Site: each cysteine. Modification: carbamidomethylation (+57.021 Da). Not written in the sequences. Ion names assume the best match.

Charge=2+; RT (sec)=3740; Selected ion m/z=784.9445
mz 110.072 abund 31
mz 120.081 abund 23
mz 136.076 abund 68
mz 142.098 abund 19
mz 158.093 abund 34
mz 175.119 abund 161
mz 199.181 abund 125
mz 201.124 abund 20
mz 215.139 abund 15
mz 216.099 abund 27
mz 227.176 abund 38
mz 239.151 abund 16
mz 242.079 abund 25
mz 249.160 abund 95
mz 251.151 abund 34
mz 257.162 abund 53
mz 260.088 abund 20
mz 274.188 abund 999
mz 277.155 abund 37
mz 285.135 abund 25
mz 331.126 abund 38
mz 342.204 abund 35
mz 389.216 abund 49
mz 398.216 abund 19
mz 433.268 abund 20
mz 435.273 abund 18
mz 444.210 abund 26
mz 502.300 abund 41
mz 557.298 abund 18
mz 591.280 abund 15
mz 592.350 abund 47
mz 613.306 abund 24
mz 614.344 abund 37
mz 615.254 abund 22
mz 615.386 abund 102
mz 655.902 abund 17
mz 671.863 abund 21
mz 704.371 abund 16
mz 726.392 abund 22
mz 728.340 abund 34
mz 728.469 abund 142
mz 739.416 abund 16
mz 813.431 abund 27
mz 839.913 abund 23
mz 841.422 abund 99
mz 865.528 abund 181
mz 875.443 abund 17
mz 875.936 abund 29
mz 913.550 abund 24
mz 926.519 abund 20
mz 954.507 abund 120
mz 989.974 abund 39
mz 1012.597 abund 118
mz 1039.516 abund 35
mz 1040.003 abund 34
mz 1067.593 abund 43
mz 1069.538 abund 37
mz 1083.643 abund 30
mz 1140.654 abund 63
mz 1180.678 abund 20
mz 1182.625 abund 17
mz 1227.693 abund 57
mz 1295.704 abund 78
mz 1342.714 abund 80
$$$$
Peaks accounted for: 110.072 immonium H, 120.081 immonium F, 158.093 y1-17, 175.119 y1, 199.181 a2, 216.099 SGA internal, 227.176 b2, 242.079 DSG-18 internal, 251.151 HL internal, 257.162 y2-17, 260.088 DSG internal, 274.188 y2, 285.135 FH internal, 331.126 DSGA internal, 342.204 b3, 389.216 y3, 433.268 y7(2+), 502.300 y4, 557.298 b6, 614.344 y11(2+), 615.386 y5, 671.863 y12(2+), 728.469 y6, 813.431 a8, 841.422 b8, 865.528 y7, 954.507 b9, 1012.597 y8, 1067.593 b10, 1083.643 y9, 1140.654 y10, 1180.678 b11, 1227.693 y11, 1295.704 b12, 1342.714 y12
Putative peptide: LLDSGAFHLLLDVR 99%
PTMs: none
Chemical formula: C72H117N19O20
Theoretical neutral mass: 1567.8722 Da
Mass error: +1.4 ppm
Matched intensity: 79%
Bond coverage: 12 of 13
Protein: Adenylyltransferase and sulfurtransferase MOCS3 (MOCS3, O95396)
Protein's organism: Homo sapiens
Precursor neutral mass: 1567.874 Da
Order not fixed by the main ion series: none

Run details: The sample derives from Homo sapiens. Digestion: trypsin. Fragmentation | HCD.